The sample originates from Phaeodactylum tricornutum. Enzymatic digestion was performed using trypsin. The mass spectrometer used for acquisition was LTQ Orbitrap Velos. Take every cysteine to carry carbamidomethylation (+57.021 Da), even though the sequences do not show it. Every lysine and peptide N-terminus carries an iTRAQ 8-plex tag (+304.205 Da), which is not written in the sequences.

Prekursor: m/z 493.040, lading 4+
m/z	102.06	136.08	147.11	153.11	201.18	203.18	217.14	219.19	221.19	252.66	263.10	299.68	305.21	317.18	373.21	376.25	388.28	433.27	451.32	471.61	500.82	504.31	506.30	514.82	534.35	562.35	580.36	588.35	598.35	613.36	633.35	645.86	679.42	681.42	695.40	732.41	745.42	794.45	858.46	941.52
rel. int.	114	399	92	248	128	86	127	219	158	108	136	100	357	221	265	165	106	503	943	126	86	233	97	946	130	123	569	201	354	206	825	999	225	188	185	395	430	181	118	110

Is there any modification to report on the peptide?
Negative.

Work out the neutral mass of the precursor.
Take the m/z, subtract 1.00728, multiply what remains by 4, and you get 1968.131 Da.

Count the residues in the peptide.
8 residues long.

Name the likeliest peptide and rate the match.
QYKFDVEK (near certain)

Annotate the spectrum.
645.86 b5^2+; 514.82 b3^2+; 451.32 y1; 580.36 y2; 433.27 b1; 136.08 immonium Y; 305.21 intact tag; 679.42 y3; 588.35 b4^2+; 695.40 b6^2+; 794.45 y4; 263.10 int(FD); 562.35 y2-H2O; 858.46 int(YKFD); 102.06 immonium E; 941.52 y5; 506.30 b3-NH3^2+